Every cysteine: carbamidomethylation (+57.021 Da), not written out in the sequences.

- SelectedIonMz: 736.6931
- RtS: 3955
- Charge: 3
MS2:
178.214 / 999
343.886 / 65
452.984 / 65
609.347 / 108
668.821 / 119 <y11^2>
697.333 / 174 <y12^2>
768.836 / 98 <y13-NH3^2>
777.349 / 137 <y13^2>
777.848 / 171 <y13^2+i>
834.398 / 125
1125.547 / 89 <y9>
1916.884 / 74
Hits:
* SGANVLICGPNGCGK[GG]SSLFR, fairly confident, 90%
Calculated mass: 2207.0576 Da | Explained intensity: 35% | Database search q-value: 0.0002 | Observed mass: 2207.057 Da | Residues the ladder does not order: S1-I7, P10-N11, G12-R20

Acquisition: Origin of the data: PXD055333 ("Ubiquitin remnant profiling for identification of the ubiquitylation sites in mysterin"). The sample is from Homo sapiens. The study maps ubiquitylation sites in the ubiquitin ligase mysterin by ubiquitin remnant (K-ε-GG) profiling. HEK293T cells transiently expressed FLAG-tagged wild-type mysterin or its RING finger, RZ finger, ATPase, or combined mutants, or an empty mock control, each in duplicate. Experimental condition: strain: HEK293T; material: cells; genotype: mysterin ATPase mutant (K2426A/K2775A) overexpression; extract: K-ε-GG ubiquitin remnant peptide enrichment. Cleaved with trypsin. MS instrument: Orbitrap Fusion Lumos | fragmentation: HCD.